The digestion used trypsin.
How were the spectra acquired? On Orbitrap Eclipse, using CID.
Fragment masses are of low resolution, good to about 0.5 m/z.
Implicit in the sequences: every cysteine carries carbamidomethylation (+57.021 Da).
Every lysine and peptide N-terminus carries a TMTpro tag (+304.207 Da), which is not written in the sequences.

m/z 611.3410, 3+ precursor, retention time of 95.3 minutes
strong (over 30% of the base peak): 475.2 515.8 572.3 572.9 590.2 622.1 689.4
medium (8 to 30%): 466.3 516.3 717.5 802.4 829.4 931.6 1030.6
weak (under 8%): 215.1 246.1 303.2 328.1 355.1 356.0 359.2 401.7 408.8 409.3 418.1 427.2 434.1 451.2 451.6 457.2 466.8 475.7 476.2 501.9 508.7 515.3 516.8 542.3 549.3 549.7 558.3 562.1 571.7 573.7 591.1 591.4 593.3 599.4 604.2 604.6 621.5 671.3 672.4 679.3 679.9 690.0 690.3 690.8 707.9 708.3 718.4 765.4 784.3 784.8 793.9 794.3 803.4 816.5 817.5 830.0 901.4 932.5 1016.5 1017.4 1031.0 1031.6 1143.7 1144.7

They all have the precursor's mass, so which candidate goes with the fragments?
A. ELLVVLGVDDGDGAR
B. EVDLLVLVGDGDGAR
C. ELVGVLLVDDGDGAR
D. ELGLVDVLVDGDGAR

Chosen: D (ELGLVDVLVDGDGAR). Matches among the b and y ions: 6 for A, 7 for B, 10 for C and 20 for D.

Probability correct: 99%
Interpreted peaks: y3 +GAR 303.2; y4 +D 418.1; y5 +G 475.2; y6 +D 590.2; y7 +V 689.4; y8 +L 802.4; y9 +V 901.4; y9^2 451.2; y10 +D 1016.5; y10^2 508.7; y11^2 +V 558.3; b4 717.5; b5 +V 816.5; b6 +D 931.6; b6^2 466.3; b7 +V 1030.6; b7^2 515.8; b8 +L 1143.7; b8^2 572.3; b9^2 +V 622.1; b11^2 +DG 707.9; b12^2 +D 765.4; b14^2 +GA 829.4; y5-18 457.2; y7-18 671.3; y6 13C 591.1; y7-18 13C 672.4; b4 13C 718.4; y8 13C 803.4; b5 13C 817.5; b6 13C 932.5; y10 13C 1017.4; b8 13C 1144.7